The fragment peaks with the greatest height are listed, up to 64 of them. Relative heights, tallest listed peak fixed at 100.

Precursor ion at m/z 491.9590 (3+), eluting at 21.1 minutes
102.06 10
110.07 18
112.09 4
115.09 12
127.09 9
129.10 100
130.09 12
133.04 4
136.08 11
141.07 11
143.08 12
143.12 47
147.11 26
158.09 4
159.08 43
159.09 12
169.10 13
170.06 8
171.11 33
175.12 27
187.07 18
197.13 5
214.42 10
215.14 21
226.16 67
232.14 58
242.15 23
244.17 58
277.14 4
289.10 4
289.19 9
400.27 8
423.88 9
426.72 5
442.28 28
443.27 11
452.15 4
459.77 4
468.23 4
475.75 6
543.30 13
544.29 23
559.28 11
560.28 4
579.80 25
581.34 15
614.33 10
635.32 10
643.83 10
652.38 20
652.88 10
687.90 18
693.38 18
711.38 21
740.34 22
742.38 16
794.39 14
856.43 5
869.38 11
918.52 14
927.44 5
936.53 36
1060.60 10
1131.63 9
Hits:
1. VAAAPKPKPAPAMPK	0.99
Modified residues: none; Mass error: +1.0 ppm; Share of listed intensity explained: 45%; Bonds covered: 10 of 14; Observed mass: 1472.855 Da; Order not fixed by the main ion series: P5-K6, P7-K8, P11-M13
Explained peaks:
  129.10 y1-H2O
  130.09 y1-NH3
  143.12 a2
  147.11 y1
  171.11 b2
  226.16 y2-H2O
  242.15 b3
  244.17 y2
  468.23 PAPAM internal
  543.30 y5
  581.34 y11++
  614.33 y6
  652.38 y13++
  687.90 y14++
  711.38 y7
  936.53 y9

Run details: The sample analysed here came from Dreissena polymorpha. Peptides were produced with trypsin as the protease. MS instrument: Q Exactive.